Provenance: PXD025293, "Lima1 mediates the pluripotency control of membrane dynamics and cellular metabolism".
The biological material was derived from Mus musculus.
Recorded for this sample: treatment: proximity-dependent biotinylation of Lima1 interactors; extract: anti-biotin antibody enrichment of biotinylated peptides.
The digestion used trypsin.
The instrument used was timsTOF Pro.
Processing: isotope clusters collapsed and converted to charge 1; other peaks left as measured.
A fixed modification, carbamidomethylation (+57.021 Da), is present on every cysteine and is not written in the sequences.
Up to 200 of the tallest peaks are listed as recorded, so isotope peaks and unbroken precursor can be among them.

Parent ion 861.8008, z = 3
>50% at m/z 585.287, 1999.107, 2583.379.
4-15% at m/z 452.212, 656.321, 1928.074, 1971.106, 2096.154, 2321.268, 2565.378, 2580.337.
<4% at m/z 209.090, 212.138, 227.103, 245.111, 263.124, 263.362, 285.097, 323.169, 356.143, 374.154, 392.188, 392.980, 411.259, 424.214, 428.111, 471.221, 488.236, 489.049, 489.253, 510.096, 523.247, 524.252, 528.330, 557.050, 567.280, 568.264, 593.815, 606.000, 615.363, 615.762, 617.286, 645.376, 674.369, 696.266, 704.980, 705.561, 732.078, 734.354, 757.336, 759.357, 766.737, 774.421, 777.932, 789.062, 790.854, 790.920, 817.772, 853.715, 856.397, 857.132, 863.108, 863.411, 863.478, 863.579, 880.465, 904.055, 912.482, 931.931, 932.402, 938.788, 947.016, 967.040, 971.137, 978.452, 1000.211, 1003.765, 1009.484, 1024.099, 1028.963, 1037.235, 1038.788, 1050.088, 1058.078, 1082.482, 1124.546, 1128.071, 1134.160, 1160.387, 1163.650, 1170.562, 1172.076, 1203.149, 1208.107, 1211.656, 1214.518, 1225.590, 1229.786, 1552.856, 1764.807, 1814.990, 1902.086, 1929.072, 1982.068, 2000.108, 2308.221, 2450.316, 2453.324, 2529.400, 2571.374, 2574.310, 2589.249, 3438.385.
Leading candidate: DIENLAREELQKLLLEQMELR
ID confidence: toss-up
Precursor neutral mass: 2582.381 Da
Fragment assignments:
y16+ 1999.107
p+ 2583.379
b5+ 585.287
y15+ 1928.074
b6+ 656.321
y20-H2O+ 2450.316
y16+ isotope 2000.108
y15+ isotope 1929.072
b5-H2O+ 567.280
b5-NH3+ 568.264
y16-NH3+ 1982.068
b13+ 1552.856